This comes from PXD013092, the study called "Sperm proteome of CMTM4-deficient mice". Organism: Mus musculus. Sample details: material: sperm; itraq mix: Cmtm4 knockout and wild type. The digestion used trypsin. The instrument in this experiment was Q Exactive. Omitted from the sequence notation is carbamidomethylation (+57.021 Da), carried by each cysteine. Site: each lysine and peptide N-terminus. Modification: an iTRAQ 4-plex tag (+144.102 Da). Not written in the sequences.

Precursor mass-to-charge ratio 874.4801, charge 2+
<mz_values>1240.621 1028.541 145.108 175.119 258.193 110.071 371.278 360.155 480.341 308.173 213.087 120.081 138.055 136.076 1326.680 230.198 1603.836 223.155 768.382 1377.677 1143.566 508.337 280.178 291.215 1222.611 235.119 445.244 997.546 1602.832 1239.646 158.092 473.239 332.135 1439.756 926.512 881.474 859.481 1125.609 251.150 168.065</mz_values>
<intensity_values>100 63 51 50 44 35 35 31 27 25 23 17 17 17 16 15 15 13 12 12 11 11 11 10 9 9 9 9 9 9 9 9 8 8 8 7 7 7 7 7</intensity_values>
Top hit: LLHPDFISYLTER, probability 0.99
PTMs: only the fixed ones; Elemental formula: C79[13C]3H126N19[15N]O22; Calculated monoisotopic mass: 1746.9427 Da; Explained intensity: 78%; Bond coverage: 8 of 12; Order not fixed by the main ion series: S8-E12
Assignments:
ion	m/z
H immonium	110.071
F immonium	120.081
Y immonium	136.076
tag ion	145.108
y1-NH3	158.092
y1	175.119
internal PD	213.087
internal LH-CO	223.155
a1	230.198
internal HP	235.119
internal LH	251.150
b1	258.193
internal PDF	360.155
b2	371.278
internal PDFI	473.239
a3	480.341
b3	508.337
y6	768.382
y7	881.474
y8	1028.541
y9	1143.566
y10-H2O	1222.611
y10	1240.621
y11	1377.677